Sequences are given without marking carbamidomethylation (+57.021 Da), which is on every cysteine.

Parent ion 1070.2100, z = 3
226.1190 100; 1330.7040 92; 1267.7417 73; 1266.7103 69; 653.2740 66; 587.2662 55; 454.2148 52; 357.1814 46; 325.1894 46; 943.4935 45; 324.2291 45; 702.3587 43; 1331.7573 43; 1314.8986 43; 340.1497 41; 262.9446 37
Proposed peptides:
- QEVETPTPVVSPQVEEEPLLIQLAQCM[Oxidation]K - tentative
Observed mass: 3207.608 Da
Peak assignments: 324.2291 [internal PLL], 325.1894 [internal PQV], 340.1497 [b3-17], 357.1814 [b3], 587.2662 [b5], 653.2740 [y5], 702.3587 [y6-64], 1330.7040 [y11]

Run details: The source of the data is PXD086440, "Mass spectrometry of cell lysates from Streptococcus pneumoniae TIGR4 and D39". Organisms in this study: Streptococcus pneumoniae TIGR4 and Streptococcus pneumoniae D39. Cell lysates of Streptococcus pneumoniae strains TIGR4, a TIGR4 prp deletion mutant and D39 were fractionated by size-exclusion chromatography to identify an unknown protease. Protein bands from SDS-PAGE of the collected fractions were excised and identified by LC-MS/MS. Sample conditions: strain: D39; genotype: wild type; material: cell lysate; extract: size-exclusion fractions 4-5, >10 kDa, SDS-PAGE band. Digestion was done with trypsin. The instrument was Q Exactive HF.